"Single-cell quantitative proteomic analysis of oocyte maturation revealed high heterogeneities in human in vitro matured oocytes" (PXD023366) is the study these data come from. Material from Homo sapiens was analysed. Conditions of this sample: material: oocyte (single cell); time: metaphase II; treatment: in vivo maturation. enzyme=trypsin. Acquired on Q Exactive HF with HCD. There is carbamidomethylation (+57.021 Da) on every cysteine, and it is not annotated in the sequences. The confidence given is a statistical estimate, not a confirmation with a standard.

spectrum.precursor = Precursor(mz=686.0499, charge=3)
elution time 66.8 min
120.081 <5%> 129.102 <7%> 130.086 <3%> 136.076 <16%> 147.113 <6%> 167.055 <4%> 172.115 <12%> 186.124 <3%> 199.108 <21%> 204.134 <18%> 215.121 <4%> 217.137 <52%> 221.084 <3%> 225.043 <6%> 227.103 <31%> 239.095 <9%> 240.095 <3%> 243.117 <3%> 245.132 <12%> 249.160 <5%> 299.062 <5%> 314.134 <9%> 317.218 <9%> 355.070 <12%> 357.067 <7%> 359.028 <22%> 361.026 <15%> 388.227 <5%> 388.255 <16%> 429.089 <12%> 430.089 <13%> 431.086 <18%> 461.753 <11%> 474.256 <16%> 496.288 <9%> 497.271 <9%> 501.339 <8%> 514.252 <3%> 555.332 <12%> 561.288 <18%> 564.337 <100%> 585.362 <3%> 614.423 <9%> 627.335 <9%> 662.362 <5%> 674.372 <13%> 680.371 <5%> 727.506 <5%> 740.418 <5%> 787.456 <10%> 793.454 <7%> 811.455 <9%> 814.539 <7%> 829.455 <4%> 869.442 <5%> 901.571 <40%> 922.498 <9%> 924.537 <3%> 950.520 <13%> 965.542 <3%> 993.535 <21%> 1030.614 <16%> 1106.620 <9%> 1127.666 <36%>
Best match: REPIPSLEAIYLLSPTEK
Assignment confidence: very high, 99%
PTMs: none
Elemental formula: C94H154N22O29
Calculated monoisotopic mass: 2055.1252 Da
Precursor error: +1.3 ppm
Explained intensity: 24%
Bond coverage: 11 of 17
Protein: Syntaxin-binding protein 2 (STXBP2, Q15833)
Protein's organism: Homo sapiens
Stretches of unproven order: R1-I4, P5-S6, P15-E17
Ions assigned: 147.11 is y1+; 474.26 is y4+; 561.29 is y5+; 674.37 is y6+; 787.46 is y7+; 950.52 is y8+; 496.29 is b4+; 680.37 is b6+; 793.45 is b7+; 922.50 is b8+; 461.75 is b8++; 993.54 is b9+; 497.27 is b9++; 1106.62 is b10+; 129.10 is y1-H2O+; 130.09 is y1-NH3+; 662.36 is b6-H2O+; 388.23 is b7-H2O++; 965.54 is a9+; 136.08 is immonium Y
Looks chimeric with: MLPESSLLIALGK (2+), giving 204.13 is y2+; 245.13 is b2+; 317.22 is y3+; 388.26 is y4+; 501.34 is y5+; 614.42 is y6+; 727.51 is y7+; 814.54 is y8+; 901.57 is y9+; 1030.61 is y10+; 1127.67 is y11+